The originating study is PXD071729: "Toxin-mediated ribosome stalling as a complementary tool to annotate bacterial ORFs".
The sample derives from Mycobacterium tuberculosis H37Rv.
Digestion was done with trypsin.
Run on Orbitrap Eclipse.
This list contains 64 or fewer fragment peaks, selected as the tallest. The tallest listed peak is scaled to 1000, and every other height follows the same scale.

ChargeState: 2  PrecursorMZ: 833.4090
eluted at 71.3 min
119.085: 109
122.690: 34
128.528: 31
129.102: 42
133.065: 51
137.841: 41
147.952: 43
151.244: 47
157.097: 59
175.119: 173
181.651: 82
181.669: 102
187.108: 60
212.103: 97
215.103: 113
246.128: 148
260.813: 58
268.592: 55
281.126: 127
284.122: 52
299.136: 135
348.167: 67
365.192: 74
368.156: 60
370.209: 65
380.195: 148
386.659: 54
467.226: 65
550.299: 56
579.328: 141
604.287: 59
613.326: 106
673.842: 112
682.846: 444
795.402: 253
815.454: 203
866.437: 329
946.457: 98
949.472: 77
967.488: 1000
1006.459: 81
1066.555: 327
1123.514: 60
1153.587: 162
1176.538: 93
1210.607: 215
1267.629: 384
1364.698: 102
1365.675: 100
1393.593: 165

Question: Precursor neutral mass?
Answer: Multiplying (m/z − 1.00728) by 2 gives a neutral mass of 1664.803 Da.

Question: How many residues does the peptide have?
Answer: Its length is 16 residues.

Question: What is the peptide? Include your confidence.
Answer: VDSPGGSVTASETIW[Trp->Kynurenin]R
Confidence: 90%

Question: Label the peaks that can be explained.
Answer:
mz,ion
175.119,y1
365.192,y2
579.328,y4
795.402,y6
866.437,y7
967.488,y8
1066.555,y9
1153.587,y10
1210.607,y11
1267.629,y12
682.846,y13++
215.103,b2
348.167,y2-NH3
949.472,y8-H2O
673.842,y13-H2O++
284.122,b3-H2O
187.108,a2
212.103,int(PGG)
299.136,int(SPGG)

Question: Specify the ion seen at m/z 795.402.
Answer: Assignment for m/z 795.402: y6, i.e. the last 6 residues (SETIWR), charge 1+.

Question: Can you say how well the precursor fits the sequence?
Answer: m/z (calc) = 833.4076; error = +1.7 ppm.

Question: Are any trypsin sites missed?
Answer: The peptide contains none.

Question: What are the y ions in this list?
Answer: y1, y2, y4, y6, y7, y8, y9, y10, y11, y12 and y13.